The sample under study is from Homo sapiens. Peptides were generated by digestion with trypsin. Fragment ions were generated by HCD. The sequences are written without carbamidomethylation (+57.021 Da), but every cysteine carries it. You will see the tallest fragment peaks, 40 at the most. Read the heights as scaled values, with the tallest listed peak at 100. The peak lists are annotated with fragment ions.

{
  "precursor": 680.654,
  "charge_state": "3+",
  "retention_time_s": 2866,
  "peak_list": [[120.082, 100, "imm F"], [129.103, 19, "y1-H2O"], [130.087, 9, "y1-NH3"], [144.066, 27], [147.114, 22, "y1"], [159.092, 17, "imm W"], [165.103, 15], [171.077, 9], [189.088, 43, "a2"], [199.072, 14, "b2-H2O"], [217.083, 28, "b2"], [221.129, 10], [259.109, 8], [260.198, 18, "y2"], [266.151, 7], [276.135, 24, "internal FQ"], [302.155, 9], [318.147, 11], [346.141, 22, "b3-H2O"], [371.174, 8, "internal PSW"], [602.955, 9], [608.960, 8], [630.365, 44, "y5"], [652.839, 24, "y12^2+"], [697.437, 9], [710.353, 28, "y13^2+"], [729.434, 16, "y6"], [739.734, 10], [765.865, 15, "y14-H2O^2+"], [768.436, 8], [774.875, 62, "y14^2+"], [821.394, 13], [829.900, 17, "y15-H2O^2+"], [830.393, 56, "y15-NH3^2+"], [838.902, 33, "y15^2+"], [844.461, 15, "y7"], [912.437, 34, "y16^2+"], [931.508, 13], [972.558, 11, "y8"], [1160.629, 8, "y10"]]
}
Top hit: N[+0.9840]TFQEDGSGMKDVPSWLK (0.99)
Formula: C89H134N22O31S; Monoisotopic mass: 2038.9306 Da; Share of listed intensity explained: 80%; Backbone bonds with an ion: 12 of 17; Source protein: Protein Smaug homolog 2 (SAMD4B, Q5PRF9); Species: Homo sapiens; Neutral mass: 2038.940 Da; Order not shown by the fragments: N1-T2, G7-S8, G9-M10, P14-W16